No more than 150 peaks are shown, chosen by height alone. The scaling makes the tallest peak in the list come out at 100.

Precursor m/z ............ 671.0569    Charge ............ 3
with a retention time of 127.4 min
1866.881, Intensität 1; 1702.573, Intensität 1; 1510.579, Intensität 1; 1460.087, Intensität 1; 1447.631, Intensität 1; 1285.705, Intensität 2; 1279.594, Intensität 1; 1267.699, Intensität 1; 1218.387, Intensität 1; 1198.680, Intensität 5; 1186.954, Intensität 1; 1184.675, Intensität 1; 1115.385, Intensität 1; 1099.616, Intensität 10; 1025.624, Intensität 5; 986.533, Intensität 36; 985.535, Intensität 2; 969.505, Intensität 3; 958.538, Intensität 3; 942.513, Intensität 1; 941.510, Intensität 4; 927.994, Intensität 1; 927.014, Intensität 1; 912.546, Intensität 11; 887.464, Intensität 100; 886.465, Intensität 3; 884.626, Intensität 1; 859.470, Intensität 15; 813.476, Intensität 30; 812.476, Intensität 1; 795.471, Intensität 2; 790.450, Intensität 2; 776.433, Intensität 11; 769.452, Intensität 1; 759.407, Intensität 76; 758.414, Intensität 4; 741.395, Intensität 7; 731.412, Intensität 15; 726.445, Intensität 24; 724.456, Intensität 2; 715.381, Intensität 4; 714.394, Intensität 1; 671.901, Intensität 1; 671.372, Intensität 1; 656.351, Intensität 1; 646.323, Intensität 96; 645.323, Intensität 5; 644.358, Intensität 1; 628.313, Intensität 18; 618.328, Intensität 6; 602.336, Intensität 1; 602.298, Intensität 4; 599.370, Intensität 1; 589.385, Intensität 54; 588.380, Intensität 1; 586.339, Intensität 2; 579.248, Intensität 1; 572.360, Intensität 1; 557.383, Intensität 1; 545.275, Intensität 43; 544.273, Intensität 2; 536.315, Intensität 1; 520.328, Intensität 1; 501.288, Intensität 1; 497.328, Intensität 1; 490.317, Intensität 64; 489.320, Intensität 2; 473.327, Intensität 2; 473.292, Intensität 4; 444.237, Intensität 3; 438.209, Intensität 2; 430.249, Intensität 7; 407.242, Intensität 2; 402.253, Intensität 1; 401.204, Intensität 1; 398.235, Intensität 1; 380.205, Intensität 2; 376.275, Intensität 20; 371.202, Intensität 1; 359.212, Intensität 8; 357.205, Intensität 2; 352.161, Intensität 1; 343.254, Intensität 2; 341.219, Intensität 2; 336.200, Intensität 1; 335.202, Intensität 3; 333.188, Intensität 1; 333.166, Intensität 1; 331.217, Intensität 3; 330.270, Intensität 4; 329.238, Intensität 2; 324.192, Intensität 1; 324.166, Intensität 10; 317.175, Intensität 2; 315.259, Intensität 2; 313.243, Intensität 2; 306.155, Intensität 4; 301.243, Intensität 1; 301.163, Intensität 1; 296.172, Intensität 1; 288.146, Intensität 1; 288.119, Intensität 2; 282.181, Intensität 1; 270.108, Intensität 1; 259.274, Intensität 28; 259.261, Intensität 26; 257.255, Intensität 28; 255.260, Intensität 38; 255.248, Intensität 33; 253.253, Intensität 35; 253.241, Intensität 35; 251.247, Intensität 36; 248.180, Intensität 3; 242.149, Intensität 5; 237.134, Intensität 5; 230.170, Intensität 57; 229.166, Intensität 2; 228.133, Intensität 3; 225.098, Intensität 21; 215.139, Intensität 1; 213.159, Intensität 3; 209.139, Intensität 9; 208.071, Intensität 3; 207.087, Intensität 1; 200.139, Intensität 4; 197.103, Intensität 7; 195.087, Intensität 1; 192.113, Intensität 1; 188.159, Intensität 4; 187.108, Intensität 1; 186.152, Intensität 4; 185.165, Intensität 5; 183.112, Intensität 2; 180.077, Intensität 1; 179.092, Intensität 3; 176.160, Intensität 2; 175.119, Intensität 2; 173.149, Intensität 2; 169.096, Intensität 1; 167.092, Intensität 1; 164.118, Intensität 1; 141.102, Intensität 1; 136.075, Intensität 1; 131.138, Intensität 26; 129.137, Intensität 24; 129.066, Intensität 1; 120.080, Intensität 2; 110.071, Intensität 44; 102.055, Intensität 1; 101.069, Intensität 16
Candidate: (tmt)-EADTLQVLVSHVNK(tmt), almost certain
Precursor mass error: -1.3 ppm | Matched intensity: 69% | Cleavages seen: 13 of 13 | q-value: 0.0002 | Stretches of unproven order: none
Assigned peaks:
101.069 Imm-Q
102.055 Imm-E
110.071 Imm-H
129.137 reporter
131.138 reporter
169.096 int(VS-H2O)
185.165 int(VL-CO)
187.108 int(VS)
197.103 int(SH-CO)
200.139 int(QV-CO)
207.087 int(SH-H2O)
209.139 int(HV-CO)
213.159 int(VL)
215.139 int(TL)
225.098 int(SH)
228.133 int(QV)
230.170 whole tag
237.134 int(HV)
242.149 int(LQ)
270.108 int(ADT-H2O)
288.119 int(ADT)
306.155 int(VSH-H2O)
324.166 int(VSH)
331.217 a1+
341.219 int(LQV)
359.212 b1+
376.275 y1+
398.235 y5-H2O++
401.204 int(ADTL)
402.253 a2+
407.242 y5++
430.249 b2+
438.209 int(SHVN)
473.292 y2-NH3+
490.317 y2+
545.275 b3+
572.360 y3-NH3+
589.385 y3+
618.328 a4+
628.313 b4-H2O+
646.323 b4+
726.445 y4+
731.412 a5+
741.395 b5-H2O+
759.407 b5+
795.471 y5-H2O+
813.476 y5+
859.470 a6+
887.464 b6+
912.546 y6+
958.538 a7+
969.505 b7-NH3+
986.533 b7+
1025.624 y7+
1099.616 b8+
1198.680 b9+
1267.699 b10-H2O+
1285.705 b10+

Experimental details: Sample organism: Mytilus galloprovincialis. Sample conditions: material: oocytes; multiplexed conditions: seawater control, DMSO 1.5 M, ethylene glycol 1.5 M, each cryoprotectant with flash freezing or monitored slow freezing; fraction: 5. Proteins were proteolysed with trypsin. Instrument = LTQ Orbitrap Elite.